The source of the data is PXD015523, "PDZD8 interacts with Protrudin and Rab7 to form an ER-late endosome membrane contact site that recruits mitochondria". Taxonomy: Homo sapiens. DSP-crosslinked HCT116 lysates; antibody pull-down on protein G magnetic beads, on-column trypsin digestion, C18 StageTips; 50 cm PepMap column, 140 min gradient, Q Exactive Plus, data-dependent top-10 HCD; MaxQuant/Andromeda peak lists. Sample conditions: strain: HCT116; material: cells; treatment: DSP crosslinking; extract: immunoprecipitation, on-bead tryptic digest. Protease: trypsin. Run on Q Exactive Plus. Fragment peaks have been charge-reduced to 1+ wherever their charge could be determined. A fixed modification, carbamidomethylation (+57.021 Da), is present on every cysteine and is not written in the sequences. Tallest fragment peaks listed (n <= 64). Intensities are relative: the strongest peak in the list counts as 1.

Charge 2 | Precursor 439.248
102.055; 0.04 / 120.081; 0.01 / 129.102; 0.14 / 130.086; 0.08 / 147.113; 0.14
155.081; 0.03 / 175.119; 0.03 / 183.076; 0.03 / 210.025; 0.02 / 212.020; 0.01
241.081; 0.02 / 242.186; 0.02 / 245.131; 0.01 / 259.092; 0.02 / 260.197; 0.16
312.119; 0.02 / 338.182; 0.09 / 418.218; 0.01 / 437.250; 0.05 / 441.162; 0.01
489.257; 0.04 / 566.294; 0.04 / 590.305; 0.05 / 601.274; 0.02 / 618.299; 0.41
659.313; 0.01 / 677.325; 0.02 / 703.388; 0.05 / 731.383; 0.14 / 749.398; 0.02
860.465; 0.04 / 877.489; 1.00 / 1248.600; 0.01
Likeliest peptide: RNFAELK
Probability correct: 0.99
PTMs: none; Elemental formula: C39H64N12O11; Protein match: Large ribosomal subunit protein uL30 (RPL7, P18124); Residues: 23-29; Species: Homo sapiens; Measured neutral mass: 876.481 Da; Residues the ladder does not order: R1-F3
Assignments: y_1+ = 147.113 | y_2+ = 260.197 | b_3+ = 418.218 | b_4+ = 489.257 | b_4++ = 245.131 | b_5+ = 618.299 | b_6+ = 731.383 | y_1-H2O+ = 129.102 | y_1-NH3+ = 130.086 | y_2-H2O+ = 242.186 | b_5-NH3+ = 601.274 | a_5+ = 590.305 | a_6+ = 703.388 | parent+ = 877.489 | E immonium = 102.055 | F immonium = 120.081